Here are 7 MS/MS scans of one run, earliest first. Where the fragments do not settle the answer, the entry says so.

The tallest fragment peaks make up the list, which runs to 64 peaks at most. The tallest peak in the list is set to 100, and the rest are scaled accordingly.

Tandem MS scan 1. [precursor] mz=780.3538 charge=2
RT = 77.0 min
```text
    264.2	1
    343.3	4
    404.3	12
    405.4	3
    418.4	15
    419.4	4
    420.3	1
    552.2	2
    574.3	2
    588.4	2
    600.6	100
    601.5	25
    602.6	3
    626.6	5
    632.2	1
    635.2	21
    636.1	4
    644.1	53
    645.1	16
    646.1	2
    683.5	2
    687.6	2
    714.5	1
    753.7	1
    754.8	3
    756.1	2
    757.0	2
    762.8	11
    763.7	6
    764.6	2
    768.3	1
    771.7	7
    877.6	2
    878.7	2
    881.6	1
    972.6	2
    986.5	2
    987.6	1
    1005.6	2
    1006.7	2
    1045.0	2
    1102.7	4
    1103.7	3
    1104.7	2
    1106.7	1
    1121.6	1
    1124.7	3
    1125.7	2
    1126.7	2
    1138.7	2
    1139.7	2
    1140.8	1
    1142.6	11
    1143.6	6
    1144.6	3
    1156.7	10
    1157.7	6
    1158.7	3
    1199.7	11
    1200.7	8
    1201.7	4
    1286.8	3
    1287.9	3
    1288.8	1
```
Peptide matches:
#1 WSSPPQC(cam)EGLPC(pam)K | 0.70
Peaks accounted for: 343.3: b3-H2O, 418.4: y3, 419.4: y3 iso1, 588.4: y5, 600.6: y10^2, 635.2: y11-H2O^2, 644.1: y11^2, 683.5: b6, 687.6: y12^2, 771.7: p-H2O^2, 877.6: y7, 878.7: y7 iso1, 1005.6: y8, 1006.7: y8 iso1, 1102.7: y9, 1103.7: y9 iso1, 1124.7: b10-H2O, 1142.6: b10, 1143.6: b10 iso1, 1199.7: y10, 1200.7: y10 iso1, 1286.8: y11, 1287.9: y11 iso1

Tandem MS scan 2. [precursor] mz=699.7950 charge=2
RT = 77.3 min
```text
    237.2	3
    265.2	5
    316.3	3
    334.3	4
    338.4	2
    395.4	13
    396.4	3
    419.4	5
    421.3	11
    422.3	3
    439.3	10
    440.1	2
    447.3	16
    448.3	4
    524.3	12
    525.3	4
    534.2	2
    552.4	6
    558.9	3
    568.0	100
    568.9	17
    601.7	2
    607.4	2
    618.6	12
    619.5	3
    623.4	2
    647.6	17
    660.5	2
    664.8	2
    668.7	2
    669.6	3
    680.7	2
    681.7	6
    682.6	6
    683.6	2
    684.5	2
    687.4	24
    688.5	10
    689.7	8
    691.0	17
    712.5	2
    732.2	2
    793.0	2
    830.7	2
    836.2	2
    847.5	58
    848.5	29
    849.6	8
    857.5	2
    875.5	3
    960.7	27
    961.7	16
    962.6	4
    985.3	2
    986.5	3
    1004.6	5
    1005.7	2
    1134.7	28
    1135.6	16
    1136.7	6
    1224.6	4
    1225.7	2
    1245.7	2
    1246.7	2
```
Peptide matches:
#1 YTC(pam)IC(cam)YEGYR | 0.90
Explained intensity: 74% | Protein's organism: Homo sapiens
Peaks accounted for: 237.2: a2, 265.2: b2, 395.4: y3, 396.4: y3 iso1, 421.3: b3-H2O, 439.3: b3, 440.1: b3 iso1, 524.3: y4, 525.3: y4 iso1, 552.4: b4, 568.0: y8^2, 618.6: y9^2, 669.6: y5-H2O, 687.4: y5, 688.5: y5 iso1, 691.0: p-H2O^2, 712.5: b5, 847.5: y6, 848.5: y6 iso1, 857.5: b6-H2O, 875.5: b6, 960.7: y7, 961.7: y7 iso1, 986.5: b7-H2O, 1004.6: b7, 1005.7: b7 iso1, 1134.7: y8, 1135.6: y8 iso1, 1224.6: b9, 1225.7: b9 iso1

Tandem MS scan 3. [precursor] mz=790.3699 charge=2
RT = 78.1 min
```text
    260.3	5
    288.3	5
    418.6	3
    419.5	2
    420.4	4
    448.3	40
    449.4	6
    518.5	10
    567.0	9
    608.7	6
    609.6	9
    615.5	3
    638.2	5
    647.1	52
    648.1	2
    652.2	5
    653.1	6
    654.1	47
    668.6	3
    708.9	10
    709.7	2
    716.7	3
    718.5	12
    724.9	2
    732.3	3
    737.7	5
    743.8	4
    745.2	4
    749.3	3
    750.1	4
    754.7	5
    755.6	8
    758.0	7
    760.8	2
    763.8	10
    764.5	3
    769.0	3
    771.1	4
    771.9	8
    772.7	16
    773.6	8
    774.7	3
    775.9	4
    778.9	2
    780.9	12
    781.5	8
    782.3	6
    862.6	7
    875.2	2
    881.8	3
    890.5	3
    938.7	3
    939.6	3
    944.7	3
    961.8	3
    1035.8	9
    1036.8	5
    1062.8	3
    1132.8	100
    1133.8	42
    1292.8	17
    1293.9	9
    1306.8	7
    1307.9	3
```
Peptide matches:
#1 C(pam)IC(cam)PPGYSLQNEK | 0.50
Peaks accounted for: 260.3: a2, 288.3: b2, 420.4: a3, 448.3: b3, 449.4: b3 iso1, 518.5: y4, 567.0: y10^2, 647.1: y11^2, 718.5: y6, 781.5: p-H2O^2, 862.6: b7, 938.7: y8, 1035.8: y9, 1036.8: y9 iso1, 1062.8: b9, 1132.8: y10, 1133.8: y10 iso1, 1292.8: y11, 1293.9: y11 iso1

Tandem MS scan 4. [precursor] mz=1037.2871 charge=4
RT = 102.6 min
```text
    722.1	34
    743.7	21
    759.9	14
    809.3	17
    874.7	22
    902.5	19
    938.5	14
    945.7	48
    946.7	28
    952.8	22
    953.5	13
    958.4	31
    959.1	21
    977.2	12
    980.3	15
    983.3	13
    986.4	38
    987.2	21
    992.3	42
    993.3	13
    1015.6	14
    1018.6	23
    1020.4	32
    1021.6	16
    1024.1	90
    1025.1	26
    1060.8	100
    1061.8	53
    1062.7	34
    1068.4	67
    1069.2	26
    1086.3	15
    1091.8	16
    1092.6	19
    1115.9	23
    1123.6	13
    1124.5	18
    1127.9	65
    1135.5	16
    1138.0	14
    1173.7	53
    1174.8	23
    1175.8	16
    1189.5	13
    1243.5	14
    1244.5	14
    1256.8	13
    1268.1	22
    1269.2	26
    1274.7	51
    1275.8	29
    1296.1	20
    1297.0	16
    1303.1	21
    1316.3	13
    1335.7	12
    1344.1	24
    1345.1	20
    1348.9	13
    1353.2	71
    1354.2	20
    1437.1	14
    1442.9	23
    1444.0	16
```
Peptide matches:
#1 TTLTGLRPGTEYGIGVSAVKEDKESNPATIN(deam)AATELDTPK | 0.55
#2 TTLTGLRPGTEYGIGVSAVKEDKESNPATINAATELDTPK with an M+1 precursor | 0.15
#3 TTLTGLRPGTEYGIGVSAVKEDKESN(deam)PATINAATELDTPK | 0.10
Peaks accounted for for the leading candidate: 743.7: b7, 874.7: y8, 945.7: y9, 946.7: y9 iso1, 958.4: b28^3, 992.3: b29^3, 1060.8: y10, 1061.8: y10 iso1, 1068.4: b31^3, 1127.9: b11, 1173.7: y11, 1174.8: y11 iso1, 1256.8: y12-H2O or y24-H2O^2, 1274.7: y12, 1275.8: y12 iso1, 1296.1: b25^2, 1344.1: y26^2 or b26-H2O^2, 1353.2: b26^2, 1437.1: b28^2, 1442.9: y14, 1444.0: y14 iso1

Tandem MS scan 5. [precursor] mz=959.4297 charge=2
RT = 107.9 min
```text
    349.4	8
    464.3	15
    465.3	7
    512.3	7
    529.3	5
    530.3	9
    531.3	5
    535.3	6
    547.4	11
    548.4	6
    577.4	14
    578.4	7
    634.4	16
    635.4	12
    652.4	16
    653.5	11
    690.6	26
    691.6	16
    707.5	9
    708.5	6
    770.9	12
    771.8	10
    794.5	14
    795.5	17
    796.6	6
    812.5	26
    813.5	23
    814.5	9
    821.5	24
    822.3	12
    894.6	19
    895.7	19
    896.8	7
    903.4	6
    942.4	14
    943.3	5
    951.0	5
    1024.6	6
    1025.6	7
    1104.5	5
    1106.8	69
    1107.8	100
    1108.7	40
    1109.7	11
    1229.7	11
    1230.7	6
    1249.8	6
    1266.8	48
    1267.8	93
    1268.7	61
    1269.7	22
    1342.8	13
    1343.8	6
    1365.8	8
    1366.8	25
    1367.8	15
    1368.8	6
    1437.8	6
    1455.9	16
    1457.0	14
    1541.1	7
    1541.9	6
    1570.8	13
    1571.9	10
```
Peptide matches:
#1 GGYTC(pam)VC(cam)PDGFLLDSSR | 0.70
Peaks accounted for: 349.4: y3, 464.3: y4, 465.3: y4 iso1, 535.3: b5-H2O, 577.4: y5, 634.4: b6-H2O, 652.4: b6, 690.6: y6, 794.5: b7-H2O, 812.5: b7, 894.6: y8, 1024.6: b9, 1106.8: y10, 1249.8: y11-NH3, 1266.8: y11, 1365.8: y12, 1437.8: b13-NH3

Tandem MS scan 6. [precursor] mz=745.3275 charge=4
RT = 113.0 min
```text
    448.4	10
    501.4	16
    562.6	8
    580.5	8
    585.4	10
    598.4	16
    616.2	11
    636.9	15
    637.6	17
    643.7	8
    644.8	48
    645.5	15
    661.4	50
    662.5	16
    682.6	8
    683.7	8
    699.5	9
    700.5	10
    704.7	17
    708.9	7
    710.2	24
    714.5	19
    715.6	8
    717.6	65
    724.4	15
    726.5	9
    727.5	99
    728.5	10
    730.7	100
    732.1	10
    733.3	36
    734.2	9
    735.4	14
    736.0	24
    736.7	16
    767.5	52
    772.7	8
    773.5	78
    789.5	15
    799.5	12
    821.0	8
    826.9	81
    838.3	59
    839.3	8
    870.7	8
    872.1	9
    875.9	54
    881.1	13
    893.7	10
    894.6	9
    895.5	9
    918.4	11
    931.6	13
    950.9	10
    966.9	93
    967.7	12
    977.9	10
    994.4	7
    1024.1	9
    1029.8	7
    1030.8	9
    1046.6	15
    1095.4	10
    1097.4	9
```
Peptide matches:
#1 GAPQFC(cam)QPC(cam)PC(cam)PLPHLAN(deam)FAESC(cam)YR | 0.80
Peaks accounted for: 501.4: b5, 585.4: y4, 661.4: b6, 662.5: b6 iso1, 714.5: y5, 715.6: y5 iso1, 733.3: y12^2, 773.5: y19^3, 789.5: b7, 826.9: y20^3, 838.3: y14^2, 875.9: y21^3, 966.9: b17^2 or y16^2, 1024.1: b18^2, 1046.6: b9

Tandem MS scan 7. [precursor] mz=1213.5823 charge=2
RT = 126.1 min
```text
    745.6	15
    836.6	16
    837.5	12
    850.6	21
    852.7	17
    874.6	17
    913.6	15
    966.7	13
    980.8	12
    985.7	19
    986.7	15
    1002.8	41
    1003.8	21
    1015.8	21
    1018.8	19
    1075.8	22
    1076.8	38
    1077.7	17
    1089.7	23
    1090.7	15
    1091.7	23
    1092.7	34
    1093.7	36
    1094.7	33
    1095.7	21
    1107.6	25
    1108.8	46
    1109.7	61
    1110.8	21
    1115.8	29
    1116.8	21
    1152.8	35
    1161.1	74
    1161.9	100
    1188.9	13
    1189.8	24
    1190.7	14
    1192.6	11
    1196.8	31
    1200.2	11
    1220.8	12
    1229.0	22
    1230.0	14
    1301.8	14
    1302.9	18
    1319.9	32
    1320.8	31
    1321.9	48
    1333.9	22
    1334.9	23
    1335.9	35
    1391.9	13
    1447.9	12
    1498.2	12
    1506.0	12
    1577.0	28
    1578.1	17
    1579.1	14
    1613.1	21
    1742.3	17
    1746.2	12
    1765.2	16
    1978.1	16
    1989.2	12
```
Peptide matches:
#1 VSVLC(cam)QENYLIQEGEE(me)ITC(cam)K | 0.20
#2 VSVLC(cam)QENYLIQEGE(me)EITC(cam)K | 0.15
The doubt is over which residue is modified.
Peaks accounted for for the leading candidate: 850.6: y7, 913.6: b8-NH3, 1089.7: y9-H2O, 1090.7: y9-H2O iso1, 1093.7: b9, 1107.6: y9, 1189.8: b10-NH3, 1190.7: b10-NH3 iso1, 1220.8: y10, 1301.8: b11-H2O, 1302.9: b11-NH3, 1319.9: b11, 1320.8: b11 iso1, 1333.9: y11, 1447.9: b12, 1577.0: b13, 1578.1: b13 iso1

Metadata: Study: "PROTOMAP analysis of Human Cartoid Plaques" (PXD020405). Sample source (organism): Homo sapiens. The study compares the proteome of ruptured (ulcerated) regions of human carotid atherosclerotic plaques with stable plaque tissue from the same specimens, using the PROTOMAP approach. Sample details: material: carotid atherosclerotic plaque tissue; clinical group: carotid atherosclerosis; method: SDS-PAGE in-gel tryptic digest, label-free LC-MS/MS; fraction: gel band 2. Protease used: trypsin. Fragmentation: CID. Expect fragment mass errors of up to 0.5 m/z.